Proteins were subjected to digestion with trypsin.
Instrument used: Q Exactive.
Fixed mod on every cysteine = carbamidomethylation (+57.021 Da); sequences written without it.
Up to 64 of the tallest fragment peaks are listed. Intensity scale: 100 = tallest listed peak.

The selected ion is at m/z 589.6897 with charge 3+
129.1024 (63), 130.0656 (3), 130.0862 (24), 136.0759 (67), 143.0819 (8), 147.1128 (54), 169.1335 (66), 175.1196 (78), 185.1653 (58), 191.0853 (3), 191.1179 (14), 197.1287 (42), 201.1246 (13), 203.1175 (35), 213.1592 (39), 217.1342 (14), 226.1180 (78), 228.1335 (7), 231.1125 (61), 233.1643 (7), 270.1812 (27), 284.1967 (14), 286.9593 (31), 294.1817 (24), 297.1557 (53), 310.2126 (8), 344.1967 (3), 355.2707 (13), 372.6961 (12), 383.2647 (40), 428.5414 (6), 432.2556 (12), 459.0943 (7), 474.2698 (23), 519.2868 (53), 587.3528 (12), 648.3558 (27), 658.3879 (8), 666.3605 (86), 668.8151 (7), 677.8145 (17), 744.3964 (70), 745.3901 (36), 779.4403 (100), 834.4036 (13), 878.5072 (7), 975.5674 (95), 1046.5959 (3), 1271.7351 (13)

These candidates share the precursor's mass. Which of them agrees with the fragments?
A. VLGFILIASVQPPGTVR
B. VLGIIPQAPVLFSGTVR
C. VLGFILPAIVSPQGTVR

Candidate B. In terms of matched b and y ions, the counts are 4 for A, 11 for B and 5 for C.

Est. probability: 99%
Annotated peaks:
| m/z | ion |
|---|---|
| 169.1335 | PV-CO internal |
| 175.1196 | y1 |
| 185.1653 | a2 |
| 197.1287 | PV internal |
| 201.1246 | TV internal |
| 213.1592 | b2 |
| 226.1180 | PQ internal |
| 270.1812 | b3 |
| 284.1967 | LGI internal |
| 297.1557 | PQA internal |
| 310.2126 | PVL internal |
| 355.2707 | a4 |
| 383.2647 | b4 |
| 432.2556 | y4 |
| 519.2868 | y5 |
| 666.3605 | y6 |
| 779.4403 | y7 |
| 878.5072 | y8 |
| 975.5674 | y9 |
| 1046.5959 | y10 |